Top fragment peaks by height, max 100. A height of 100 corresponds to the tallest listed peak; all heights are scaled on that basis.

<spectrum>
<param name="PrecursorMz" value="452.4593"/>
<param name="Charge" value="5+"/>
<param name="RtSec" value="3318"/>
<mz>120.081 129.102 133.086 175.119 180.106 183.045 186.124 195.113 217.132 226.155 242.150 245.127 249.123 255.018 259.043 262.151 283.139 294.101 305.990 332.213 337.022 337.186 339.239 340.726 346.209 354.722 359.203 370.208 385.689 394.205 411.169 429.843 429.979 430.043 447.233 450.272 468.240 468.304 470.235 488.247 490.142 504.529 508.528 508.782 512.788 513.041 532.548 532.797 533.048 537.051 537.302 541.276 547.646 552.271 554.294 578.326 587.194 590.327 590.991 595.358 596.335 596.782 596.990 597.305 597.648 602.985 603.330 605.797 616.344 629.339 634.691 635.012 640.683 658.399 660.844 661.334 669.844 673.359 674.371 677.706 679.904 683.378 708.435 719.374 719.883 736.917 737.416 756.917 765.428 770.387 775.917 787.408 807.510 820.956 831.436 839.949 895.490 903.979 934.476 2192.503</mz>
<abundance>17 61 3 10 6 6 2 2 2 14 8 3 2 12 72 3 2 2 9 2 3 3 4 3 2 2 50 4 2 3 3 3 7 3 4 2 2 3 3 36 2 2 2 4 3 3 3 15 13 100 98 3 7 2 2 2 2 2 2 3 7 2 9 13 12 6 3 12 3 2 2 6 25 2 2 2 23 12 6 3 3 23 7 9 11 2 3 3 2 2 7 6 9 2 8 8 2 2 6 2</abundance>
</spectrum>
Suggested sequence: IPKIQQLVKEFFNGKEPSR, probability 0.99
Modified residues: none
Chemical formula: C104H168N28O28
Precursor error: +0.8 ppm
Matched intensity: 36%
Backbone bonds with an ion: 18 of 18
From protein: Endoplasmic reticulum chaperone BiP (HSPA5, P11021)
Protein's organism: Homo sapiens
Measured neutral mass: 2257.260 Da
Residues whose order the peaks leave open: none
Marked peaks: [(120.081, "immonium F"), (175.119, "y(1)"), (180.106, "y(3)++"), (245.127, "y(2)-NH3"), (262.151, "y(2)"), (337.186, "y(6)++"), (339.239, "b(3)"), (346.209, "b(6)-NH3++"), (354.722, "b(6)++"), (359.203, "y(3)"), (370.208, "int. IQQ"), (385.689, "y(7)-NH3++"), (394.205, "y(7)++"), (429.843, "y(18)^5"), (430.043, "y(18)^5 isotope"), (447.233, "int. FNGK"), (470.235, "y(4)-H2O"), (488.247, "y(4)"), (541.276, "y(9)++"), (595.358, "int. PKIQQ"), (596.782, "y(10)-H2O++"), (602.985, "y(15)+++"), (605.797, "y(10)++"), (616.344, "y(5)"), (640.683, "y(16)+++"), (660.844, "y(11)-H2O++"), (661.334, "y(11)-NH3++"), (669.844, "y(11)++"), (673.359, "y(6)"), (683.378, "y(17)+++"), (708.435, "b(6)"), (719.374, "y(12)++"), (770.387, "y(7)-NH3"), (775.917, "y(13)++"), (787.408, "y(7)"), (831.436, "y(14)-NH3++"), (839.949, "y(14)++"), (903.979, "y(15)++"), (934.476, "y(8)")]

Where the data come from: Sampled organism(s): Homo sapiens. The digestion used trypsin. The peptide ions were fragmented by HCD.